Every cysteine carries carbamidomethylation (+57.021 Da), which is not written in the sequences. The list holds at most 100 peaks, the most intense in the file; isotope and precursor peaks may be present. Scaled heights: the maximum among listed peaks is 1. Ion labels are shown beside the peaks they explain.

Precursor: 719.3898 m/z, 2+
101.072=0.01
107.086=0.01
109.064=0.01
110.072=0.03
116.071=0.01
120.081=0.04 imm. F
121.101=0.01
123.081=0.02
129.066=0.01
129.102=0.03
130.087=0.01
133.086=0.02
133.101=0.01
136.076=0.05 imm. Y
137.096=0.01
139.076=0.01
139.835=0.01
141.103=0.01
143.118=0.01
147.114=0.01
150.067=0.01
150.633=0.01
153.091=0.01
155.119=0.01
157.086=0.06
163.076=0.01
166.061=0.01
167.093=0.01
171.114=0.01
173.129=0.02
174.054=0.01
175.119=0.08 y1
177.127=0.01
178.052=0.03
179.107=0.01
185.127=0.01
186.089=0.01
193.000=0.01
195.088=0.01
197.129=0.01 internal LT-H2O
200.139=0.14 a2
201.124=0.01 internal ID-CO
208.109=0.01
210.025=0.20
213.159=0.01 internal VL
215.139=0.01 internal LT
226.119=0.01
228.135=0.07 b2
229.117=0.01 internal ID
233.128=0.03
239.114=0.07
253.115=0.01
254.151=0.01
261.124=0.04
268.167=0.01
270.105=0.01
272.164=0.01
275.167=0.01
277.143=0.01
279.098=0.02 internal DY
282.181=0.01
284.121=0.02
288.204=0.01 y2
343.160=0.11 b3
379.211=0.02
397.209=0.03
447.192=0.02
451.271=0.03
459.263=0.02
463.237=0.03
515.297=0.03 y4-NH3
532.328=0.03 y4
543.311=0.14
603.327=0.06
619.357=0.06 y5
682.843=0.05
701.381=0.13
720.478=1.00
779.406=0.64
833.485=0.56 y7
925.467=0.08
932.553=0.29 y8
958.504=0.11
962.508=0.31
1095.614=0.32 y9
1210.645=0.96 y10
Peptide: NIDYVLTSPFLR
Probability: 0.99
Elemental formula: C67H104N16O19; Calculated mass: 1436.7664 Da; Precursor error: -0.9 ppm; Bond coverage: 8 of 11; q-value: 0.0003; Source protein: Phosphoglycerate mutase-like protein (CHLRE_03g165900v5, A0A2K3DWR3); Measured neutral mass: 1436.765 Da; Residues the ladder does not order: N1-I2, L6-T7, P9-F10

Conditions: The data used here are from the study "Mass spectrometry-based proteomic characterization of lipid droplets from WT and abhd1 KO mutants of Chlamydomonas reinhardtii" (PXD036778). The sample comes from Chlamydomonas reinhardtii. Recorded for this sample: material: isolated lipid droplets; treatment: nitrogen starvation; genotype: abhd1-2 knockout. The sample was digested using trypsin. Run on Q Exactive HF.